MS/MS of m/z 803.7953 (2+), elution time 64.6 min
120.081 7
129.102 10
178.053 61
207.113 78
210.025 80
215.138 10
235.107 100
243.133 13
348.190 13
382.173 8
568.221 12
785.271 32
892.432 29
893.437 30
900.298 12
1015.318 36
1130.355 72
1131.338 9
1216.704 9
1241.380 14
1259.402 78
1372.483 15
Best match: SFIEDDDGC[Carbamidomethyl]C[Carbamidomethyl]C[Carbamidomethyl]TK (99%)
Chemical formula: C62H95N17O27S3; Theoretical neutral mass: 1605.5745 Da; Precursor mass error: +0.9 ppm; Explained intensity: 69%; Backbone bonds with an ion: 7 of 12; Observed mass: 1605.576 Da; Stretches of unproven order: S1-F2, G8-C9, C10-K13
Peaks accounted for:
| m/z | ion |
|---|---|
| 568.221 | y4 |
| 785.271 | y6 |
| 900.298 | y7 |
| 1015.318 | y8 |
| 1130.355 | y9 |
| 1259.402 | y10 |
| 1372.483 | y11 |
| 235.107 | b2 |
| 348.190 | b3 |
| 129.102 | y1-H2O |
| 1241.380 | y10-H2O |
| 207.113 | a2 |
| 215.138 | internal IE-CO |
| 243.133 | internal IE |
| 120.081 | Imm-F |

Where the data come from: The sample is from Arabidopsis thaliana. Experimental condition: strain: Col-0; material: flower buds. Peptides were produced with trypsin as the protease. Measurements were performed with Q Exactive as the instrument.